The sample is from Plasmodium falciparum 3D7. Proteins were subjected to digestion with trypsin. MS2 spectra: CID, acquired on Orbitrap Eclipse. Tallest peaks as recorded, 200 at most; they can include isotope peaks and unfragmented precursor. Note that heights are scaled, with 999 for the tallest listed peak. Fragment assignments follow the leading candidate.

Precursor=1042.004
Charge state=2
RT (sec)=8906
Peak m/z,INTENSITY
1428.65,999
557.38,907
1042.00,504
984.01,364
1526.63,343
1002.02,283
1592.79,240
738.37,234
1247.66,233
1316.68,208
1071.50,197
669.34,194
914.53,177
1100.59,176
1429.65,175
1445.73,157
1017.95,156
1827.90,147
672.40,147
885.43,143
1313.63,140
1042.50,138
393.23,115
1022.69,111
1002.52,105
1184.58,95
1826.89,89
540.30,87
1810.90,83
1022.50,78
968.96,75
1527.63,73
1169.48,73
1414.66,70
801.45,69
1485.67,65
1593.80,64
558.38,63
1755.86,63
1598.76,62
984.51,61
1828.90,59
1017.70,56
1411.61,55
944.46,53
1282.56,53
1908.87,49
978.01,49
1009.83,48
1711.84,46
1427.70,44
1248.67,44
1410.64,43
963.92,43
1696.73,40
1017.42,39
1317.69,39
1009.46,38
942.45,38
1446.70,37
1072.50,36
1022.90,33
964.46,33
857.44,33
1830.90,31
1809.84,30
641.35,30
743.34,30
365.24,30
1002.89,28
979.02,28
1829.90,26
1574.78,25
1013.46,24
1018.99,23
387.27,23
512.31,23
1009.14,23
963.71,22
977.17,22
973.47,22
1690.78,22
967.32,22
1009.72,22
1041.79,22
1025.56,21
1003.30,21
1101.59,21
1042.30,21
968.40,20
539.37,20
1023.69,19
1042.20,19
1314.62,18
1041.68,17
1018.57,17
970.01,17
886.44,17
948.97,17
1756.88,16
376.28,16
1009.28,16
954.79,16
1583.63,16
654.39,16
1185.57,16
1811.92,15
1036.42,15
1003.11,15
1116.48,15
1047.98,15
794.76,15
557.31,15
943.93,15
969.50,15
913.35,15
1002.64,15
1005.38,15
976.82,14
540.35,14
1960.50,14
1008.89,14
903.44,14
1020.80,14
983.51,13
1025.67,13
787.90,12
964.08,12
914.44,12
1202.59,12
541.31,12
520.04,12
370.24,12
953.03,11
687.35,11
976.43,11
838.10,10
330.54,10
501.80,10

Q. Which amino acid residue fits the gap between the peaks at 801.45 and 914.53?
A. The two peaks differ by 113.08; this matches leucine or isoleucine (L/I), residue mass 113.08.

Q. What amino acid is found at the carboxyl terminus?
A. It is arginine (R).

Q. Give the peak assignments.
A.
ion	m/z
a1	365.24
y3-NH3	370.24
y3	387.27
b1	393.23
a2	512.31
b2	540.30
y5-NH3	540.35
b2 M+1	541.31
y5	557.38
y5 M+1	558.38
a3	641.35
y6-H2O	654.39
b3	669.34
y6	672.40
b4-H3PO4	738.37
y7	801.45
b5-H3PO4	885.43
b5-H3PO4 M+1	886.44
y8	914.53
b6-H3PO4	942.45
y9-H2O	1025.56
prec 2+	1042.00
prec 2+ M+1	1042.50
b7-H3PO4	1071.50
b7-H3PO4 M+1	1072.50
y10	1100.59
y10 M+1	1101.59
b7	1169.48
b8-H3PO4	1184.58
y11	1247.66
y11 M+1	1248.67
b8	1282.56
b9-H3PO4	1313.63
b9-H3PO4 M+1	1314.62
y12-H3PO4	1316.68
y12-H3PO4 M+1	1317.69
b9	1411.61
y12	1414.66
b10-H3PO4	1428.65
b10-H3PO4 M+1	1429.65
y13-H3PO4	1445.73
b11-H3PO4	1485.67
b10	1526.63
b10 M+1	1527.63
y14-H3PO4	1592.79
y14-H3PO4 M+1	1593.80
b12-H3PO4	1598.76
y14	1690.78
b12	1696.73
b13-H3PO4	1711.84
b14-H3PO4	1810.90
b14	1908.87

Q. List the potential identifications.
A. (tmt)-YFES(ph)FGEIEDGIIVR [firm, 99%]